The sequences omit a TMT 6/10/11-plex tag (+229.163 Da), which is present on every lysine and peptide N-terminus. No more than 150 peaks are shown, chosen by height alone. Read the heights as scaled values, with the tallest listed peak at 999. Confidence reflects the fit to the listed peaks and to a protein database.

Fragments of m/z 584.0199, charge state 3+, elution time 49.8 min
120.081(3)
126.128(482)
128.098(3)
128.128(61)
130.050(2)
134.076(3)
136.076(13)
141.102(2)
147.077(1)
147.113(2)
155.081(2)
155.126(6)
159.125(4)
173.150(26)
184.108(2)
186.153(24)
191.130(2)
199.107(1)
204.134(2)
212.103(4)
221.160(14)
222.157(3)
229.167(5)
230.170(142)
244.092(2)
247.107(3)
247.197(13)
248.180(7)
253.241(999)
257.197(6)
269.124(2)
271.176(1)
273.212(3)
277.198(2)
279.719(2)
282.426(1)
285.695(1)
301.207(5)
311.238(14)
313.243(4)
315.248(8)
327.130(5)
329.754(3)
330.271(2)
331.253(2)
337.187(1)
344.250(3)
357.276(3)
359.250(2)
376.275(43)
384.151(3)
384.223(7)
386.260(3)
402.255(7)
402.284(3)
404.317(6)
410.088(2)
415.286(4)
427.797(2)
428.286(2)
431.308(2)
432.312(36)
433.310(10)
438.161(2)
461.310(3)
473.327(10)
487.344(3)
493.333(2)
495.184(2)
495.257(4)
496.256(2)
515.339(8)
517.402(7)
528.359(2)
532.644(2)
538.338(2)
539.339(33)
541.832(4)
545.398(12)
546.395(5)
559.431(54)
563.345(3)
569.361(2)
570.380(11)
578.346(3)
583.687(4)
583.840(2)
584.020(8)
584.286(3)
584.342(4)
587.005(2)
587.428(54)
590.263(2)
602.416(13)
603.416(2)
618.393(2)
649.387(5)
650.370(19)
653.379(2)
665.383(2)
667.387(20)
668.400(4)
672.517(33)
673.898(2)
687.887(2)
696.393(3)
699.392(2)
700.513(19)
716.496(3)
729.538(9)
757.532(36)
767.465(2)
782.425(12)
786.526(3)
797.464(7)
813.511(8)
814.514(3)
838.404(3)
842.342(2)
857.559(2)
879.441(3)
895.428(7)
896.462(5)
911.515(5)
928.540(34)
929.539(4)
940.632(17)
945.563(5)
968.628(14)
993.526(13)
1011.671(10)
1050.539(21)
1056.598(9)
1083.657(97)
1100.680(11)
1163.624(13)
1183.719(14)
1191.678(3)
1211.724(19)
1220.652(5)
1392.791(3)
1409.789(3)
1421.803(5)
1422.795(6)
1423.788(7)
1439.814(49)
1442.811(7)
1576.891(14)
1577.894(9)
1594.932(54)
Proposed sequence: KLGPNDQYK
Confidence: 99%
Theoretical neutral mass: 1749.0394 Da; Precursor mass error: -0.8 ppm; Explained intensity: 42%; Bonds covered: 8 of 8; Protein's organism: Homo sapiens; Precursor neutral mass: 1749.038 Da; Order taken from the database: none
Peak assignments: 126.128 tag reporter, 128.128 tag reporter, 136.076 imm. Y, 230.170 tag ion, 269.124 int. GPN, 327.130 int. PND, 359.250 y1-NH3, 376.275 y1, 384.151 int. GPND, 427.797 b4^2+, 539.339 y2, 559.431 a1, 578.346 precursor-NH3^3+, 584.020 precursor^3+, 587.428 b1, 649.387 y3-H2O, 650.370 y3-NH3, 672.517 a2, 687.887 b8^2+, 700.513 b2, 729.538 a3, 757.532 b3, 782.425 y4, 879.441 y5-NH3, 896.462 y5, 940.632 a5, 968.628 b5, 993.526 y6, 1050.539 y7, 1083.657 b6, 1163.624 y8, 1183.719 a7, 1211.724 b7

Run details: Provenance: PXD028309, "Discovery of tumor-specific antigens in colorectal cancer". The sample comes from Homo sapiens. Recorded for this sample: material: colon tissue (tumor and matched normal adjacent tissue); clinical group: colorectal cancer patient; extract: MHC class I immunoprecipitation (W6/32); tmt channels: normal adjacent tissue (126) and tumor (127N). Peptides were generated by digestion with trypsin. Instrument of acquisition: Orbitrap Exploris 480.